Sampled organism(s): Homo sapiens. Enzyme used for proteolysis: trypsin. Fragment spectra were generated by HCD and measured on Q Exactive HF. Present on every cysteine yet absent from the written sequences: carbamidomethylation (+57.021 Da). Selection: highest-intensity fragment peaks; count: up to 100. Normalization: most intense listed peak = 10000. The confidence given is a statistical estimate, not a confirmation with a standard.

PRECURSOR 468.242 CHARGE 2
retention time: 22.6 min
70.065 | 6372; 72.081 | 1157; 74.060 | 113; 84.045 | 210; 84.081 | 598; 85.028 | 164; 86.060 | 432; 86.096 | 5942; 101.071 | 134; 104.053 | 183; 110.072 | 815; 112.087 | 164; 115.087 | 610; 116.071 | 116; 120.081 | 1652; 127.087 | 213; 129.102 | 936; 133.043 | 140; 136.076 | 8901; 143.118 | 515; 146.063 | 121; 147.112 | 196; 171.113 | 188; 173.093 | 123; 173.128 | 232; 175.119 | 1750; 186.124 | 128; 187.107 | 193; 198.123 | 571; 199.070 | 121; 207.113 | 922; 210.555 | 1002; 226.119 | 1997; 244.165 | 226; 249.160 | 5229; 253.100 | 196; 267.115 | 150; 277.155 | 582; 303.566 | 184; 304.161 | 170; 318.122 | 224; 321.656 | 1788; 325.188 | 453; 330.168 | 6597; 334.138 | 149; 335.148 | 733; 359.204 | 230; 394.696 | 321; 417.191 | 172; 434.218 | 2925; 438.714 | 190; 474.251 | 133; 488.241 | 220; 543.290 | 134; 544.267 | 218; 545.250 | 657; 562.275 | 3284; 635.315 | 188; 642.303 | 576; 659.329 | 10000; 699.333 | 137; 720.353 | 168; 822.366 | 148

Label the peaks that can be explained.
| m/z | ion |
|---|---|
| 175.12 | y1+ +R |
| 335.15 | y2+ +C |
| 434.22 | y3+ +V |
| 562.28 | y4+ +Q |
| 659.33 | y5+ +P |
| 330.17 | y5++ |
| 277.16 | b2+ +LY |
| 318.12 | y2-NH3+ |
| 417.19 | y3-NH3+ |
| 544.27 | y4-H2O+ |
| 545.25 | y4-NH3+ |
| 642.30 | y5-NH3+ |
| 321.66 | y5-NH3++ |
| 249.16 | a2+ |
| 198.12 | PQ-CO internal |
| 226.12 | PQ internal |
| 325.19 | PQV internal |
| 70.07 | P immonium |
| 72.08 | V immonium |
| 84.05 | Q-NH3 immonium |
| 86.10 | L/I immonium |
| 101.07 | Q immonium |
| 112.09 | R-NH3 immonium |
| 133.04 | C(cam) immonium |
| 136.08 | Y immonium |

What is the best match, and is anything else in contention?
1. LYPQVCR, probability 99%

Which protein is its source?
EGF-like repeat and discoidin I-like domain-containing protein 3 (EDIL3, O43854), residues 296 to 302.

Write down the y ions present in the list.
y1, y2, y3, y4 and y5.

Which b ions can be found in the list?
b2.

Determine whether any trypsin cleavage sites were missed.
No.